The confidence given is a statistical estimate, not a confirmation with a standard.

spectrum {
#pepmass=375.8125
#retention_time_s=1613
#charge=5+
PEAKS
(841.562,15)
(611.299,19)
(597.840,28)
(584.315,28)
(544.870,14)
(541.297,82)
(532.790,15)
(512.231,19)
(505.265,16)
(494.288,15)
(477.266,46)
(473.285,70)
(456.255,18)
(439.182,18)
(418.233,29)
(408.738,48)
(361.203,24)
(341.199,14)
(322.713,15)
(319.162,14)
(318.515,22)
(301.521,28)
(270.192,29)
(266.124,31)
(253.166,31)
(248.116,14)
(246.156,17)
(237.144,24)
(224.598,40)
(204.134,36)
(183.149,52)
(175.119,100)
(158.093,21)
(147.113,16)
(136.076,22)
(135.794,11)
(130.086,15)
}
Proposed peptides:
1) LREGQPIGAHVTLRGDR: 0.99
Modified residues: none
Mass error: +1.4 ppm
Matched intensity: 50%
Order taken from the database: L1-R2, E3-G4, G8-A9, V11-D16
Ions assigned: y1-NH3 = 158.093 | y1 = 175.119 | b2-NH3 = 253.166 | internal GAH = 266.124 | b2 = 270.192 | y8 3+ = 318.515 | y10 3+ = 361.203 | y7 2+ = 408.738 | b4 = 456.255 | y8 2+ = 477.266 | y10-NH3 2+ = 532.790 | y10 2+ = 541.297 | b5 = 584.315 | y11 2+ = 597.840

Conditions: Organism of origin: Streptomyces peucetius subsp. caesius. The proteins had been digested by trypsin. Precursors were fragmented using HCD; instrument: Q Exactive HF.